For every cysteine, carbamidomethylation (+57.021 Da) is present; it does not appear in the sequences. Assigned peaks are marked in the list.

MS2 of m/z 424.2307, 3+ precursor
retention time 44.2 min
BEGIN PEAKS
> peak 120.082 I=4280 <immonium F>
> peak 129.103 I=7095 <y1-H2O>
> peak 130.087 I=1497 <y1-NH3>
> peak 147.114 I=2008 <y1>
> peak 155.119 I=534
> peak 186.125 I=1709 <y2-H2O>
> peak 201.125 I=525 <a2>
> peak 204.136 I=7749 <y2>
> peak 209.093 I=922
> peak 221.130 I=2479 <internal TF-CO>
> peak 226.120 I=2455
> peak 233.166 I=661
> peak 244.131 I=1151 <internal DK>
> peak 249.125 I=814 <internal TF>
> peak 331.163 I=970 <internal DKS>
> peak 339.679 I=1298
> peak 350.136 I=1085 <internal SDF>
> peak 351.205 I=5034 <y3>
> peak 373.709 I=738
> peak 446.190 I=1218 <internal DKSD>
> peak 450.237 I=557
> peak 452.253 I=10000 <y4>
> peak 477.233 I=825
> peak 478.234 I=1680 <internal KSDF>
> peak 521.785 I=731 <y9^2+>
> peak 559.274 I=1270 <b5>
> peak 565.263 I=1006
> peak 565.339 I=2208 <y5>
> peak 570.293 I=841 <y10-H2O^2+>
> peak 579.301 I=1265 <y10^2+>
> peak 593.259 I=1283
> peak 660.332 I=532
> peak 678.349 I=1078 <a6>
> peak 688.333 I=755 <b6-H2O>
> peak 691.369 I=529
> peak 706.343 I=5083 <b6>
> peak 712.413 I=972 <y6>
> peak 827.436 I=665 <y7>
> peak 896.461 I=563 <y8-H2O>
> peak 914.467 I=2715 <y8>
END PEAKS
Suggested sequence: IDKSDFITFGK
Confidence: almost certain
Modified residues: none | Molecular formula: C59H91N13O18 | Monoisotopic mass: 1269.6605 Da | Precursor error: +7.7 ppm | Bonds covered: 10 of 10 | Measured neutral mass: 1269.670 Da | Order not shown by the fragments: none

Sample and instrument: Sampled organism(s): Homo sapiens. The method of fragmentation was HCD.